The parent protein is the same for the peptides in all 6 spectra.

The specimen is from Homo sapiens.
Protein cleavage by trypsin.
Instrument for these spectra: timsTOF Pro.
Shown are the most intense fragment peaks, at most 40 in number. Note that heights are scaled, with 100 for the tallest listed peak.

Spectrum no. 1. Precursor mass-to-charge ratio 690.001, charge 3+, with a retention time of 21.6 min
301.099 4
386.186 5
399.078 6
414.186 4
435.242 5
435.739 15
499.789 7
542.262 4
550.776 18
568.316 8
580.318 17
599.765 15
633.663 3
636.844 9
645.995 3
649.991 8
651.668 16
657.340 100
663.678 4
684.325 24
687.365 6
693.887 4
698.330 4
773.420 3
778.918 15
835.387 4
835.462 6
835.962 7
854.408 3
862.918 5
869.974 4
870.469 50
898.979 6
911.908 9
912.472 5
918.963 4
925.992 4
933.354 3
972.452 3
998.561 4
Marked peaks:
mz,ion
773.420,y8
870.469,y9
435.739,y9(2+)
998.561,y10
499.789,y10(2+)
568.316,y11(2+)
636.844,y12(2+)
778.918,y15(2+)
835.462,y16(2+)
918.963,y17(2+)
399.078,b3
599.765,b10(2+)
911.908,b17(2+)
869.974,y17-H3PO4(2+)
301.099,b3-H3PO4
414.186,b4-H3PO4
698.330,b7-H3PO4
835.387,b8-H3PO4
972.452,b9-H3PO4
550.776,b10-H3PO4(2+)
862.918,b17-H3PO4(2+)
657.340,precursor-H3PO4(3+)
684.325,precursor-NH3(3+)
835.962,y16(2+)+i
Best match: C(+71.04)GS(+79.97)LGNIHHKPGGGQVEVK, probability 99%

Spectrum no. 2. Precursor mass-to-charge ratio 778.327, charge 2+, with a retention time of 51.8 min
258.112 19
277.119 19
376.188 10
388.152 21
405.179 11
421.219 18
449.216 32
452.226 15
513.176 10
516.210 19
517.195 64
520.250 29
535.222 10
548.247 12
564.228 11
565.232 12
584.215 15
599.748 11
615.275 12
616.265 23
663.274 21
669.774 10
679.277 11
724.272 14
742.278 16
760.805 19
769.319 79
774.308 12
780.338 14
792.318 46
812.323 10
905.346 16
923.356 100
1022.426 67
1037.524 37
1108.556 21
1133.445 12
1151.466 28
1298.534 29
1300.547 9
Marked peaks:
mz,ion
548.247,y5
663.274,y6
792.318,y7
923.356,y8
1022.426,y9
1151.466,y10
1298.534,y11
258.112,b2
405.179,b3
774.308,y7-H2O
905.346,y8-H2O
1133.445,y10-H2O
388.152,b3-NH3
516.210,b4-H2O
517.195,b4-NH3
615.275,b5-H2O
616.265,b5-NH3
564.228,b9-H2O(2+)
599.748,b10-H2O(2+)
679.277,b12-NH3(2+)
769.319,precursor-H2O(2+)
277.119,int. EF
376.188,int. FEV
513.176,int. MEDH
Best match: QEFEVMEDHAGTY, probability 99%

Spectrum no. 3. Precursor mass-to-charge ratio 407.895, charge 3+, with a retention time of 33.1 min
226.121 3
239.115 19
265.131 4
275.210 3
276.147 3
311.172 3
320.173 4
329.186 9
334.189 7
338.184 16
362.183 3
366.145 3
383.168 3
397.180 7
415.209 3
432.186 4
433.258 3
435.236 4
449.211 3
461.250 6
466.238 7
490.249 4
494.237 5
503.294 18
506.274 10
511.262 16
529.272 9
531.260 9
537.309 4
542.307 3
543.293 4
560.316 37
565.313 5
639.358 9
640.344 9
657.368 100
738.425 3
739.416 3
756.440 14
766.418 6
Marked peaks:
mz,ion
275.210,y2
503.294,y5
560.316,y6
657.368,y7
756.440,y8
329.186,b3
466.238,b4
565.313,b5
543.293,y6-NH3
640.344,y7-NH3
739.416,y8-NH3
311.172,b3-H2O
449.211,b4-NH3
529.272,b11-H2O(2+)
239.115,int. TH
320.173,int. THV-H2O
334.189,int. HVP
338.184,int. THV
383.168,int. PGGGN
435.236,int. THVP
511.262,int. PGGGNK
Best match: NITHVPGGGNKK, probability 99%

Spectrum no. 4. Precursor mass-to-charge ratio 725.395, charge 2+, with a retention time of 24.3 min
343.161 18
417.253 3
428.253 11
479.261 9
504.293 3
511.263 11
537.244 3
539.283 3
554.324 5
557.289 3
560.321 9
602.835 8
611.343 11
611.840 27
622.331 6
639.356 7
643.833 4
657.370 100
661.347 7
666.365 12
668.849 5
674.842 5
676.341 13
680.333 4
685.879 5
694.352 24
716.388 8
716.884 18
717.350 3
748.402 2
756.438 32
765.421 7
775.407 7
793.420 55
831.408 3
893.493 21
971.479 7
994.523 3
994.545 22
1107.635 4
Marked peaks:
mz,ion
560.321,y6
657.370,y7
756.438,y8
893.493,y9
994.545,y10
1107.635,y11
554.324,y11(2+)
611.343,y12(2+)
668.849,y13(2+)
343.161,b3
557.289,b5
694.352,b6
793.420,b7
602.835,y12-NH3(2+)
539.283,b5-H2O
676.341,b6-H2O
775.407,b7-H2O
643.833,b13-NH3(2+)
765.421,a7
716.388,precursor-H2O(2+)
716.884,precursor-NH3(2+)
511.263,int. PGGGNK
Best match: LDNITHVPGGGNKK, probability 99%

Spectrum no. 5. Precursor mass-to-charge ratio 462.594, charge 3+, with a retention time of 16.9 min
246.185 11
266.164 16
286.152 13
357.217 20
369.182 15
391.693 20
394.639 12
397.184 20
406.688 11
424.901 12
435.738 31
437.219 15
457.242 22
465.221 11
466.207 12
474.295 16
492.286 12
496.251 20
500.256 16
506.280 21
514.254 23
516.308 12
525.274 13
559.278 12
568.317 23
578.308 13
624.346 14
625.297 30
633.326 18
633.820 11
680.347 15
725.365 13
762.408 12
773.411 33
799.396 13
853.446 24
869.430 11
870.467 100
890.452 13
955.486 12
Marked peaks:
mz,ion
246.185,y2
474.295,y4
773.411,y8
870.467,y9
435.738,y9(2+)
568.317,y11(2+)
424.901,y12(3+)
516.308,b4
506.280,b10(2+)
357.217,y3-H2O
853.446,y9-NH3
397.184,int. PGGGQ
496.251,int. PGGGQV
Best match: IHHKPGGGQVEVK, probability 99%

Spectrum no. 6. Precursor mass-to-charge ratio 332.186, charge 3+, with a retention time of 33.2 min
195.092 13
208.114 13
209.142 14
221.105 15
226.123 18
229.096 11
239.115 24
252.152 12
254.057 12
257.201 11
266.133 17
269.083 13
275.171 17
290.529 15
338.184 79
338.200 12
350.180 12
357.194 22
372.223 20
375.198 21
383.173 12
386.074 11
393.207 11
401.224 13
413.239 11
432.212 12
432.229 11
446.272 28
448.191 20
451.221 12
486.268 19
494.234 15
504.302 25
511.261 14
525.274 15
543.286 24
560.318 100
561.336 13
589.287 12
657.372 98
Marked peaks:
mz,ion
446.272,y4
252.152,y5(2+)
560.318,y6
657.372,y7
239.115,b2
338.184,b3
372.223,y3-NH3
486.268,y5-NH3
543.286,y6-NH3
221.105,b2-H2O
229.096,int. GGN
511.261,int. PGGGNK
Best match: THVPGGGNKK, probability 99%

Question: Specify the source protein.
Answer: Microtubule-associated protein tau (MAPT, P10636).

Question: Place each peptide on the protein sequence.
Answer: QEFEVMEDHAGTY (6-18), CGSLGNIHHKPGGGQVEVK (639-657), IHHKPGGGQVEVK (645-657), LDNITHVPGGGNKK (674-687), NITHVPGGGNKK (676-687), THVPGGGNKK (678-687).

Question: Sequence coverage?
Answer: Covered: 46 of 758 residues = 6%.